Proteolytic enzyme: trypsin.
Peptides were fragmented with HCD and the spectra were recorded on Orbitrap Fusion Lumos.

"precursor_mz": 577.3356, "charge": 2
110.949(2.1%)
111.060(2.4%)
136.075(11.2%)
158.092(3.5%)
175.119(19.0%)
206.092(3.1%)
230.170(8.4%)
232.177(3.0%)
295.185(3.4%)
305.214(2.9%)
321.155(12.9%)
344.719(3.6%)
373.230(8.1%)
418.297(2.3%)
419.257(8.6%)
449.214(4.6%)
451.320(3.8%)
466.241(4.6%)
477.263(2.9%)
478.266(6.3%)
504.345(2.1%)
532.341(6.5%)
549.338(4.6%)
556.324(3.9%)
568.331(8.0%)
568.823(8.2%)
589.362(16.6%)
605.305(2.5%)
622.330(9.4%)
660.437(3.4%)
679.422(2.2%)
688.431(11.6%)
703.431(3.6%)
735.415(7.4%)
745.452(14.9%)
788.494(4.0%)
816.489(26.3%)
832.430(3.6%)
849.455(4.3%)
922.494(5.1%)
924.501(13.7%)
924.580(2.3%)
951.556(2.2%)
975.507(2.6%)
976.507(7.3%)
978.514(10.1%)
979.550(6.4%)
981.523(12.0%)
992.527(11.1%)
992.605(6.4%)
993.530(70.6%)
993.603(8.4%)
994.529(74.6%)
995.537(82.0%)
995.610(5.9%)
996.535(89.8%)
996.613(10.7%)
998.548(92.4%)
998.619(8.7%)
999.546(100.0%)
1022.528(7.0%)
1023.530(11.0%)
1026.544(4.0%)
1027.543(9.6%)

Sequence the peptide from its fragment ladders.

Given a precursor m/z of 577.3356 and a charge of 2+, the neutral mass equals 1152.657 Da.

With water plus a proton (19.018) as the starting point, the y ladder from the C-terminus reads:
y1 175.119: +156.101 = R
y 466.241: +291.122 = possibly Q + Y
y 622.330: +156.089 = possibly R, or G + V
y 735.415: +113.085 = L/I
The last y ion falls 418.25 short of MH+, which corresponds to N with the terminal +304.21

b fragments, read from the N-terminus, starting with one proton (1.007):
b1 419.257: +418.250 = N with the terminal +304.21
b2 532.341: +113.084 = L/I
b3 589.362: +57.021 = G
b4 688.431: +99.069 = V
b5 745.452: +57.021 = G
b6 816.489: +71.037 = A
b7 979.550: +163.061 = Y
Delta mass, final b ion to full peptide (MH+ minus water): 156.10 = R

(+304.21)-NLGVGAYR matches; calculated mass 1152.658 Da. The mass differences alone cannot distinguish L from I.

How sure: 99%
Fragment ions: 136.075: immonium Y; 158.092: y1-NH3+; 175.119: y1+; 305.214: intact tag; 321.155: y2-NH3+; 419.257: b1+; 449.214: y4-NH3+; 466.241: y4+; 504.345: a2+; 532.341: b2+; 568.331: precursor-H2O++; 568.823: precursor-NH3++; 589.362: b3+; 605.305: y6-NH3+; 622.330: y6+; 660.437: a4+; 688.431: b4+; 735.415: y7+; 745.452: b5+; 788.494: a6+; 816.489: b6+; 951.556: a7+; 979.550: b7+